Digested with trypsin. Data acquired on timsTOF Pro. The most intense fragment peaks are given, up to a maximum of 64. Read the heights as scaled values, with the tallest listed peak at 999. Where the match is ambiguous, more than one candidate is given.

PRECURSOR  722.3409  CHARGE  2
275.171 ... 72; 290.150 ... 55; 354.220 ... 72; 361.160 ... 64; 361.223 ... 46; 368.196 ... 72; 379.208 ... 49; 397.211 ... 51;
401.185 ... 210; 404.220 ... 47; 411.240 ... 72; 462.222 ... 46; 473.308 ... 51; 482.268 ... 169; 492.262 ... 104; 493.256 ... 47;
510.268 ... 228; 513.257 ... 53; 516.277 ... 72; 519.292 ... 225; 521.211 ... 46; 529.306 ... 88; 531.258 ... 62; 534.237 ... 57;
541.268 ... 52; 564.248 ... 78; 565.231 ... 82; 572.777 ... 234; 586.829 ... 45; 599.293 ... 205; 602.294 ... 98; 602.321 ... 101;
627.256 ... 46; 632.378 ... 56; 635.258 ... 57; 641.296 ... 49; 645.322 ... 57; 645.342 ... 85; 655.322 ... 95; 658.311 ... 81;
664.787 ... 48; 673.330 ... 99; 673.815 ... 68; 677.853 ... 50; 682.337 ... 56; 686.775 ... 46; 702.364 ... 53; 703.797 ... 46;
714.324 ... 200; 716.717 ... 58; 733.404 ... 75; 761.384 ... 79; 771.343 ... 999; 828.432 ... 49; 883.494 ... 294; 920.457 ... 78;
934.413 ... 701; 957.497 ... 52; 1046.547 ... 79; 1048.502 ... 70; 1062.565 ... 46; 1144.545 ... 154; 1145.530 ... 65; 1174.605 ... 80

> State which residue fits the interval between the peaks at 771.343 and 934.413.
The spacing of 163.070 matches tyrosine (Y), whose residue mass is 163.063.

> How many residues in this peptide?
The peptide has 15 residues.

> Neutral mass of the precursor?
A neutral mass of 1442.667 Da follows from (m/z − 1.00728) × 2.

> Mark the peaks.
{"379.208": "y3", "599.293": "y5", "714.324": "y6", "771.343": "y7", "934.413": "y8", "1144.545": "y10", "572.777": "y10++", "658.311": "y13++", "510.268": "b7", "673.330": "b8", "492.262": "b7-H2O", "655.322": "b8-H2O"}

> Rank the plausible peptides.
AGGGGPLYGDGYGFR
Confidence: 0.99

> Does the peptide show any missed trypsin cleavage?
No site was missed.